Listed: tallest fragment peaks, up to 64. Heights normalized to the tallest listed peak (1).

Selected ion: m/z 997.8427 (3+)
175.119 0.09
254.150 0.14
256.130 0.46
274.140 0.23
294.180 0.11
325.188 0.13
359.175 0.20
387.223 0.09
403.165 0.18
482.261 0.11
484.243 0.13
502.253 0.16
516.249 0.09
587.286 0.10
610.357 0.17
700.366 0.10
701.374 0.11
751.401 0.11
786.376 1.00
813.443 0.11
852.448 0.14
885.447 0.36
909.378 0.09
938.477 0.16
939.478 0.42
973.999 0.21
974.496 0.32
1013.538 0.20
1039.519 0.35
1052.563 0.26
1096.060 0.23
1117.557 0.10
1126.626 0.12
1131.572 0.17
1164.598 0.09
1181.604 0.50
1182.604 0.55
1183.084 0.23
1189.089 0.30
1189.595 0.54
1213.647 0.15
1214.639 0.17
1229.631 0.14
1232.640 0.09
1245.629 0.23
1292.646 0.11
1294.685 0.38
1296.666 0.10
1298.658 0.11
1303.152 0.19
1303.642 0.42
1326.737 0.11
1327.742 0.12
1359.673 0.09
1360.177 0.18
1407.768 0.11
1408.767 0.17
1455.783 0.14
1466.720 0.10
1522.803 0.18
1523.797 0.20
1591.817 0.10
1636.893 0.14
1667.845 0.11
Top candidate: SSVLDIDALMAEYQELSLKVPGEAQER
Estimated probability: 99%
Precursor error: +5.2 ppm; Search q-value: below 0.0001; Protein: Uncharacterized protein KIAA1671 (KIAA1671, Q9BY89); Protein positions: 1196-1222; Measured neutral mass: 2990.506 Da; Order not shown by the fragments: S1-V3, E12-Q14, P21-E26
Fragment annotation: 175.119 is y1, 254.150 is internal VPG, 256.130 is b3-H2O, 274.140 is b3, 387.223 is b4, 484.243 is b5-H2O, 502.253 is b5, 786.376 is y7, 885.447 is y8, 938.477 is y16++, 973.999 is y17++, 974.496 is y17++ iso1, 1013.538 is y9, 1039.519 is y18++, 1096.060 is y19++, 1126.626 is y10, 1131.572 is y20++, 1189.089 is y21++, 1189.595 is y21++ iso1, 1213.647 is y11, 1245.629 is y22++, 1303.152 is y23++, 1326.737 is y12, 1327.742 is y12 iso1, 1359.673 is y24++, 1360.177 is y24++ iso1, 1455.783 is y13

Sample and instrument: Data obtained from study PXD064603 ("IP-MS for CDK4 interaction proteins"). Sample: Homo sapiens. Conditions of this sample: strain: HEK-293T; material: cells; genotype: Flag-CDK4 overexpression; treatment: anti-Flag immunoprecipitation; time: 48 h after transfection; extract: Flag M2-agarose pull-down, SDS-PAGE. The sample was digested using trypsin. Measured on Orbitrap Fusion Lumos (HCD).